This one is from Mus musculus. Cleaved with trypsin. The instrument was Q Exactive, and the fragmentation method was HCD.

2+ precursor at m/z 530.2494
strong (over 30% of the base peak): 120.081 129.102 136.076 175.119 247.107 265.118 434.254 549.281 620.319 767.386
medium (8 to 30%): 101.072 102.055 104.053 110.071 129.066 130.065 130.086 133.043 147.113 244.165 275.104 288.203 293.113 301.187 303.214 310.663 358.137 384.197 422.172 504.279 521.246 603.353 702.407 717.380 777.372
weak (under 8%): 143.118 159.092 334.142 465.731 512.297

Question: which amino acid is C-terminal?
Residue: arginine (R).

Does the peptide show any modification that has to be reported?
No, nothing to report.

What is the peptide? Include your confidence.
EYFADMKR, 99%

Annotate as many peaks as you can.
y1 175.119; y2 303.214; y3 434.254; y4 549.281; y5 620.319; y5++ 310.663; y6 767.386; y6++ 384.197; y7++ 465.731; b2 293.113; b2-H2O 275.104; b3-H2O 422.172; a1 102.055; a2 265.118; prec-H2O++ 521.246; FAD internal 334.142; immonium M 104.053; immonium F 120.081; immonium Y 136.076

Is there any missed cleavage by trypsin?
No cut occurred after K7, so the count is 1.

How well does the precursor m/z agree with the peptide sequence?
Since the calculated m/z is 530.2500, the error works out to -1.2 ppm.

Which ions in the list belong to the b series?
b2.

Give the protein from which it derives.
DNA topoisomerase 2-alpha (Top2a, Q01320), residues 625 to 632.